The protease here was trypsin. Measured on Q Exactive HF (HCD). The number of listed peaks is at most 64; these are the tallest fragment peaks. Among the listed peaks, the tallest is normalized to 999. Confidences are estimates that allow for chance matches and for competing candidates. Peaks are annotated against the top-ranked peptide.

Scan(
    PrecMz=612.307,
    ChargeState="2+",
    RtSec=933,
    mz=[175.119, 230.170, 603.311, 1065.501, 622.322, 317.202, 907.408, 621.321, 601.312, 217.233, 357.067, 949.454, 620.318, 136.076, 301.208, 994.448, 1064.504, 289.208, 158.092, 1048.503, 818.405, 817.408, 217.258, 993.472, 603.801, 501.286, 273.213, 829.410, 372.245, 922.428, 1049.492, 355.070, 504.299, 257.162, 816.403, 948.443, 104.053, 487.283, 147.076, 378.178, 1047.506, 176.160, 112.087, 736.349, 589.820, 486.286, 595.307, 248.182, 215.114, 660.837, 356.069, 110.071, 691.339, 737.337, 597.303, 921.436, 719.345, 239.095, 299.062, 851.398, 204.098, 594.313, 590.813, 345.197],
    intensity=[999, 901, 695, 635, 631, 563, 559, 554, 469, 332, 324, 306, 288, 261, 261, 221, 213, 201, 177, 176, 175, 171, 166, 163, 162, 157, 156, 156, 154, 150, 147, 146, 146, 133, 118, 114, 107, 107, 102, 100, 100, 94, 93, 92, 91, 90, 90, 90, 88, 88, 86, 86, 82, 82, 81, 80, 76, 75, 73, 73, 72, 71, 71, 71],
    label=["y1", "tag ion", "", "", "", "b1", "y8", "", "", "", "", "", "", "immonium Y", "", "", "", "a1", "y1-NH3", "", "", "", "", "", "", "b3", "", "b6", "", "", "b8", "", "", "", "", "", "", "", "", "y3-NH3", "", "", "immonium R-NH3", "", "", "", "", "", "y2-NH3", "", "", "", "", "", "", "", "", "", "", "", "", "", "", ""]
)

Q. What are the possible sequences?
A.
- [+229.1629]-SPSPC[+57.0215]AYGR, probability 90%

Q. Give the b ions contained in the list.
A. b1, b3, b6 and b8.